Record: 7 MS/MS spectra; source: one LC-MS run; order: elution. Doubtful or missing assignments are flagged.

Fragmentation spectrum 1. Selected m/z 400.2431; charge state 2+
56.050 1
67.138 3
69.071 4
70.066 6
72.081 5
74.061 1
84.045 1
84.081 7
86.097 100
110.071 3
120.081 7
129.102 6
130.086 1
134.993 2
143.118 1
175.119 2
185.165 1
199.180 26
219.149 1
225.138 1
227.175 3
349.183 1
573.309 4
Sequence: IIGINNR
Reliability: more likely than not, 70%
Next best: something unlisted [less likely, 30%]
Assigned peaks:
175.119  y1
573.309  y5
227.175  b2
199.180  a2
86.097  imm. L/I

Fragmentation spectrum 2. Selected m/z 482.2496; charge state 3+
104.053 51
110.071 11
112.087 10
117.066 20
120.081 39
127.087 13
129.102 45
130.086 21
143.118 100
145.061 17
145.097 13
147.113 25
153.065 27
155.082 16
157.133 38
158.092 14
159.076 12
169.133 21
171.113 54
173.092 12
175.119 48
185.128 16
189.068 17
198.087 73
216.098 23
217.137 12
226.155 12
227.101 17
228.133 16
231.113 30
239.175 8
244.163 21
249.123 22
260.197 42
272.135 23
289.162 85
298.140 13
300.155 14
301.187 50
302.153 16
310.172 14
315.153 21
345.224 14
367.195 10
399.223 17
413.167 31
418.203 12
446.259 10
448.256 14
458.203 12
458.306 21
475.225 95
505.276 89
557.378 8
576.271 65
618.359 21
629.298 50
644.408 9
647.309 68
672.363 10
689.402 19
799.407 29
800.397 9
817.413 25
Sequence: VGLEVMSGPEADIK
Reliability: highly likely, 90%
Formula: C62H105N15O22S
Monoisotopic mass: 1443.7279 Da
Protein: Large ribosomal subunit protein uL2 (rplB, A0A0B6AN09)
Location: 112-125
Order not shown by the fragments: V1-E4, V5-E10, A11-D12
Assigned peaks:
147.113  y1
260.197  y2
446.259  y4
399.223  b4
130.086  y1-17
129.102  a2
104.053  imm. M

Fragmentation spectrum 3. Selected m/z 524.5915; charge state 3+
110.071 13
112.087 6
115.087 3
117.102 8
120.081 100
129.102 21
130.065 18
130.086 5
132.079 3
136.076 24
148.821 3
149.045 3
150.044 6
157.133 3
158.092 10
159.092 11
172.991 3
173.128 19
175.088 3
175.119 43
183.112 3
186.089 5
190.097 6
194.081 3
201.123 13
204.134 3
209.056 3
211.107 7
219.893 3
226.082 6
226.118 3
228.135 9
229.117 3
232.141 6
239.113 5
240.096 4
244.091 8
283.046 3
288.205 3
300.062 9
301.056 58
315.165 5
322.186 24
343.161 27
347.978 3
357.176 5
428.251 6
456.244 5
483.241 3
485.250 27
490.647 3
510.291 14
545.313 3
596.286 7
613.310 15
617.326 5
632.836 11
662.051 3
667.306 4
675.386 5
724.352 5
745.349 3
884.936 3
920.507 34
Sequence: VQDLFNNQQYFR
Reliability: almost certain, 99%
Formula: C71H102N20O21
Monoisotopic mass: 1570.7528 Da
Protein: Glycerol-3-phosphate dehydrogenase [NAD(P)+] (gpsA, A0A0B6AIZ0)
Location: 162-173
Order not shown by the fragments: V1-Q2, F5-Q8
Assigned peaks:
175.119  y1
322.186  y2
485.250  y3
613.310  y4
228.135  b2
343.161  b3
456.244  b4
158.092  y1-17
596.286  y4-17
211.107  b2-17
315.165  a3
428.251  a4
201.123  internal-DL-28
229.117  internal-DL
244.091  internal-QD
357.176  internal-QDL
112.087  imm. R-17
120.081  imm. F
136.076  imm. Y

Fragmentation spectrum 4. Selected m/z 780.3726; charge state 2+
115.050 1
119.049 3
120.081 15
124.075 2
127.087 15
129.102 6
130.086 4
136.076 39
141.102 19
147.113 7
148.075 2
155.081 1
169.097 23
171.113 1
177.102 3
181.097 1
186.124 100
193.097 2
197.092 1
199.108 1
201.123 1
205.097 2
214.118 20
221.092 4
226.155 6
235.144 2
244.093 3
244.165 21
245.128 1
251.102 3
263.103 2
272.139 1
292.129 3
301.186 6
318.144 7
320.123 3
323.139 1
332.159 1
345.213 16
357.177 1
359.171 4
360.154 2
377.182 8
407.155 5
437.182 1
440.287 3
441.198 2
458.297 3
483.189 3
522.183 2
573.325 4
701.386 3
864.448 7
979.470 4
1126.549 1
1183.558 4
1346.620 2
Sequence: NVYGFDYQDITPK
Reliability: almost certain, 99%
Formula: C72H102N16O23
Monoisotopic mass: 1558.7304 Da
Order not shown by the fragments: N1-V2
Assigned peaks:
147.113  y1
244.165  y2
345.213  y3
458.297  y4
573.325  y5
701.386  y6
864.448  y7
979.470  y8
1126.549  y9
1183.558  y10
1346.620  y11
214.118  b2
377.182  b3
129.102  y1-18
130.086  y1-17
226.155  y2-18
440.287  y4-18
197.092  b2-17
359.171  b3-18
360.154  b3-17
186.124  a2
171.113  internal-TP-28
177.102  internal-GF-28
181.097  internal-TP-18
193.097  internal-YG-28
199.108  internal-TP
205.097  internal-GF
221.092  internal-YG
244.093  internal-QD
263.103  internal-FD
292.129  internal-YQ
320.123  internal-GFD
357.177  internal-QDI
407.155  internal-DYQ
483.189  internal-YGFD
522.183  internal-DYQD
120.081  imm. F
136.076  imm. Y

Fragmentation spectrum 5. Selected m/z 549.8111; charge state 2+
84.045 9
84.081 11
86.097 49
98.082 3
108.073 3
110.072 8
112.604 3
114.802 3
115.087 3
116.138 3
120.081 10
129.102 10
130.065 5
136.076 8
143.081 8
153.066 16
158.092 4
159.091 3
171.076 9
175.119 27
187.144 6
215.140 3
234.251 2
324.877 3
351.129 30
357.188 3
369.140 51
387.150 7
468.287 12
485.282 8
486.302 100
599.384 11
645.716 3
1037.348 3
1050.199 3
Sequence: (-17.03)-QSSTLIPTLR
Reliability: highly likely, 90%
Formula: C48H83N13O16
Monoisotopic mass: 1097.6081 Da
Protein: Proline--tRNA ligase (proS, A0A0B6ACI4)
Location: 3-12
Order not shown by the fragments: Q1-T4, P7-L9
Assigned peaks:
175.119  y1
486.302  y4
599.384  y5
387.150  b4
158.092  y1-17
468.287  y4-18
485.282  y9-18^2
369.140  b4-18
84.045  a1
171.076  a2
187.144  internal-TL-28
215.140  internal-TL
86.097  imm. L/I

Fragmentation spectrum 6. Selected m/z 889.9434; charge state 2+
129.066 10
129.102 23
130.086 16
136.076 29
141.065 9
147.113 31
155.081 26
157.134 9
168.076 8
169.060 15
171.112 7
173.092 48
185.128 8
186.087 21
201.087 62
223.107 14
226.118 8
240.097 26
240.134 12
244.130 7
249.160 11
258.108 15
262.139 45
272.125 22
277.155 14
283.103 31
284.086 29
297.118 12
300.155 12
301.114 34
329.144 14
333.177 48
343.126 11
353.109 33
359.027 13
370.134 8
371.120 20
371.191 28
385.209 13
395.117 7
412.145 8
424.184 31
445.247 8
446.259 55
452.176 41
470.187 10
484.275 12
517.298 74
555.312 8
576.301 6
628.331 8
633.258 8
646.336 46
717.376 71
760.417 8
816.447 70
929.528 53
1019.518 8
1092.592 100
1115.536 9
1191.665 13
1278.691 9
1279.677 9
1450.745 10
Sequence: AEQGDSVYIVAEALADK
Reliability: almost certain, 99%
Formula: C77H123N19O29
Monoisotopic mass: 1777.8734 Da
Protein: Isoleucine--tRNA ligase (ileS, A0A0B6AVD3)
Location: 246-262
Order not shown by the fragments: A1-E2, G4-D5
Assigned peaks:
147.113  y1
262.139  y2
333.177  y3
446.259  y4
517.298  y5
646.336  y6
717.376  y7
816.447  y8
929.528  y9
1092.592  y10
1191.665  y11
1278.691  y12
1450.745  y14
201.087  b2
329.144  b3
129.102  y1-18
130.086  y1-17
244.130  y2-18
628.331  y6-18
1115.536  b11-18
173.092  a2
157.134  internal-AL-28
171.112  internal-VA
185.128  internal-AL
186.087  internal-QG
240.097  internal-EQ-18
249.160  internal-YI-28
258.108  internal-EQ
272.125  internal-AEA
277.155  internal-YI
300.155  internal-VAE
301.114  internal-QGD
371.191  internal-VAEA
385.209  internal-AEAL
136.076  imm. Y

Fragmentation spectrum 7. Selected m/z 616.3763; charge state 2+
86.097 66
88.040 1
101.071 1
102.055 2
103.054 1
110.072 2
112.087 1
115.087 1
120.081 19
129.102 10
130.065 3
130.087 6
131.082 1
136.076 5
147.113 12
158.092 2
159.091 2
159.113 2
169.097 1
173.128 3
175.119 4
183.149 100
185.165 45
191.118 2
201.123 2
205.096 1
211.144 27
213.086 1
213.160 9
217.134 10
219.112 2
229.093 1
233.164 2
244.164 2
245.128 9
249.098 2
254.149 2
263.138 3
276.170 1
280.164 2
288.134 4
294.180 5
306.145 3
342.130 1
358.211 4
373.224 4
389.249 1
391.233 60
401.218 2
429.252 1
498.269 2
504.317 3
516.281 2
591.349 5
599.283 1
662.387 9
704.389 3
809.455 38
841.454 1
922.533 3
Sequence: IVPIFASLPFK
Reliability: almost certain, 99%
Formula: C63H98N12O13
Monoisotopic mass: 1230.7376 Da
Protein: Glycosyl transferase family, a/b domain protein (BG04_5495, A0A0B6AH63)
Location: 210-220
Order not shown by the fragments: I1-V2
Assigned peaks:
147.113  y1
294.180  y2
391.233  y3
504.317  y4
591.349  y5
662.387  y6
809.455  y7
922.533  y8
213.160  b2
129.102  y1-18
130.087  y1-17
276.170  y2-18
373.224  y3-18
185.165  a2
173.128  internal-SL-28
183.149  internal-PI-28
191.118  internal-FA-28
201.123  internal-SL
211.144  internal-PI
217.134  internal-PF-28
219.112  internal-FA
245.128  internal-PF
288.134  internal-FAS-18
306.145  internal-FAS
358.211  internal-PIF
429.252  internal-PIFA
516.281  internal-PIFAS
86.097  imm. L/I
120.081  imm. F

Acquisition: The sample comes from Priestia megaterium NBRC 15308 = ATCC 14581. Sample details: strain: NBRC 15308 (ATCC 14581). Enzyme used for proteolysis: trypsin. Source instrument: Q Exactive.